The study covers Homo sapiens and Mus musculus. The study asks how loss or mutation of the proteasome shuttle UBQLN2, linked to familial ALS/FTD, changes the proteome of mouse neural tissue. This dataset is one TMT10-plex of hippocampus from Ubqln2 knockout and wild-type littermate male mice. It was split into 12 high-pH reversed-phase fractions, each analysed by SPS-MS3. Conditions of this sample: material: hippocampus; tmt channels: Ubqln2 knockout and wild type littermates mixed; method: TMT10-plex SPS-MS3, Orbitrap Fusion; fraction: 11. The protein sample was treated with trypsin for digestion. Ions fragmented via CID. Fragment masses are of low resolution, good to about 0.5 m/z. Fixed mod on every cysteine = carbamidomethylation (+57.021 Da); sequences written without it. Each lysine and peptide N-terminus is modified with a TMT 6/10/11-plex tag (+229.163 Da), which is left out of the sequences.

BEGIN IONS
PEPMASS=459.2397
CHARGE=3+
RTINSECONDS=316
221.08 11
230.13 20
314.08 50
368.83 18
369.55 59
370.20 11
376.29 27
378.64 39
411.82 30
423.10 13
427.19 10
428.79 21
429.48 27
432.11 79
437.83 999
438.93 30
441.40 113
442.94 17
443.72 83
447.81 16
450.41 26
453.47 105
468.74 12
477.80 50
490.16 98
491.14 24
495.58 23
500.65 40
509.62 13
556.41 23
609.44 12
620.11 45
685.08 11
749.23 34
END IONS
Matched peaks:
| m/z | ion |
|---|---|
| 376.29 | y1 |
| 490.16 | y2 |
| 314.08 | y3++ |
| 378.64 | y4++ |
| 620.11 | b3 |
| 749.23 | b4 |
| 443.72 | b5++ or y5++ |
| 453.47 | prec-H2O+++ |
Proposed peptide: M[Oxidation]NEEHNK (prob. 99%)
Mods: oxidation on M1
Calculated monoisotopic mass: 1374.6967 Da
Error: +0.4 ppm
Intensity explained: 22%
Observed mass: 1374.697 Da